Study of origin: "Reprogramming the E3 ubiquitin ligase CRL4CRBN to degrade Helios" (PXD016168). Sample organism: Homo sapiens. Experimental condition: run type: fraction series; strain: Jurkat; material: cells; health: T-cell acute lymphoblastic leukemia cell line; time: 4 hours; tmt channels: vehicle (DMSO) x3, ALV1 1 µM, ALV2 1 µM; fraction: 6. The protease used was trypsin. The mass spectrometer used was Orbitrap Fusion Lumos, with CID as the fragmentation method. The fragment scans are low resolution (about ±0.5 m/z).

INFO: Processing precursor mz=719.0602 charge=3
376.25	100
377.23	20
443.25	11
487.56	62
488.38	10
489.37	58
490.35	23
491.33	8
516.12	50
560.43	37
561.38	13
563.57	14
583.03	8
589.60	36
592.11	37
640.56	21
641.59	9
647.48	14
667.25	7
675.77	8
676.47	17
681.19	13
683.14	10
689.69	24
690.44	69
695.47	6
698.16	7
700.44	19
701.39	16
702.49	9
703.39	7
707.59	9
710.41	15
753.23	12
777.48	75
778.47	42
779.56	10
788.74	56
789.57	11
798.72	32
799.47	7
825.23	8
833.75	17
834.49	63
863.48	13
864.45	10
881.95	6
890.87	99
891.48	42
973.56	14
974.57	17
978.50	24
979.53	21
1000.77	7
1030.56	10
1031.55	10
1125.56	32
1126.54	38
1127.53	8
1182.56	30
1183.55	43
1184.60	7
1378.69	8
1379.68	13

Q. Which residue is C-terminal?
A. K, that is, lysine.

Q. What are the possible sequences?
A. [TMT6plex]-GGVSGLYDFGPVGC[Carbamidomethyl]ALK[TMT6plex]
Confidence in the match: firm

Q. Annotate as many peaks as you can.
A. 376.25: y1, 377.23: y1+i, 443.25: b3, 487.56: y7²⁺, 489.37: y2, 490.35: y2+i, 516.12: y8²⁺, 560.43: y3, 561.38: y3+i, 563.57: b9²⁺, 583.03: b10-H2O²⁺, 589.60: y9²⁺, 592.11: b10²⁺, 640.56: b11²⁺, 700.44: b6, 777.48: y5, 778.47: y5+i, 798.72: b14²⁺, 863.48: b7, 890.87: b16²⁺, 973.56: y7, 978.50: b8, 1030.56: y8, 1125.56: b9, 1182.56: b10, 1378.69: b12

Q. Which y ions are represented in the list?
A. y1, y2, y3, y5, y7, y8 and y9.

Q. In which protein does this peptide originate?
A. Glycine--tRNA ligase (GARS1, P41250), residues 142 to 158.